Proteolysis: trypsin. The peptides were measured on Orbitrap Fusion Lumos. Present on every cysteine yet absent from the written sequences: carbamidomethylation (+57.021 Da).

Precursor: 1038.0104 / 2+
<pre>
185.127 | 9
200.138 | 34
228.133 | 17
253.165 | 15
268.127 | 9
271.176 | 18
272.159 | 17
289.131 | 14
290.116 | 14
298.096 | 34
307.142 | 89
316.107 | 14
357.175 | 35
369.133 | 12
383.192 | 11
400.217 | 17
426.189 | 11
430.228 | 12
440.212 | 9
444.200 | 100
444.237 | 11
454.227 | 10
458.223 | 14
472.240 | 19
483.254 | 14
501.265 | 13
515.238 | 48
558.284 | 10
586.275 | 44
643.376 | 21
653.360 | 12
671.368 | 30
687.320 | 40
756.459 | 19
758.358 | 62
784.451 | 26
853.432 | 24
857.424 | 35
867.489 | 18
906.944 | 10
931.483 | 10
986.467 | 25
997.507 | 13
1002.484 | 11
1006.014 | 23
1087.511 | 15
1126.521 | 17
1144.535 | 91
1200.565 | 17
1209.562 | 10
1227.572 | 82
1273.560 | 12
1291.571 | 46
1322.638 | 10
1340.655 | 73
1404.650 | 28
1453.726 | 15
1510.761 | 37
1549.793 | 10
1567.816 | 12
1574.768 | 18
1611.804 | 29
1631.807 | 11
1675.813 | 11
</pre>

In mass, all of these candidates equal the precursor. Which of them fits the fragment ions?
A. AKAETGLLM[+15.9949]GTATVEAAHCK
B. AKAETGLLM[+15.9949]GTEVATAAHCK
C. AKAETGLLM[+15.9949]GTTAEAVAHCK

AKAETGLLM[+15.9949]GTEVATAAHCK, candidate B.

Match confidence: 99%
Peak identities:
  444.200 y(3)
  1144.535 y(11)
  307.142 y(2)
  1227.572 y(12)-CH4SO
  1340.655 y(13)-CH4SO
  758.358 y(7)
  515.238 y(4)
  1291.571 y(12)
  586.275 y(5)
  687.320 y(6)
  1510.761 y(15)-CH4SO
  857.424 y(8)
  298.096 int HC
  200.138 b(2)
  671.368 b(7)
  1611.804 y(16)-CH4SO
  1404.650 y(13)
  784.451 b(8)
  986.467 y(9)
  1006.014 prec-CH4SO++
  643.376 a(7)
  756.459 a(8)
  271.176 b(3)
  1574.768 y(15)
  867.489 b(9)-CH4SO
  1126.521 y(11)-H2O
  272.159 int TGL
  400.217 b(4)
  253.165 b(3)-H2O
  1087.511 y(10)
  483.254 b(5)-H2O
  290.116 y(2)-NH3
  289.131 y(2)-H2O
  501.265 b(5)
  369.133 int AHC
  1567.816 b(17)-CH4SO
  430.228 int KAET
  653.360 b(7)-H2O
  1273.560 y(12)-H2O
  1002.484 y(19)++
  1631.807 b(17)
  1675.813 y(16)
  426.189 y(3)-H2O
  383.192 b(4)-NH3
  931.483 b(9)
  558.284 b(6)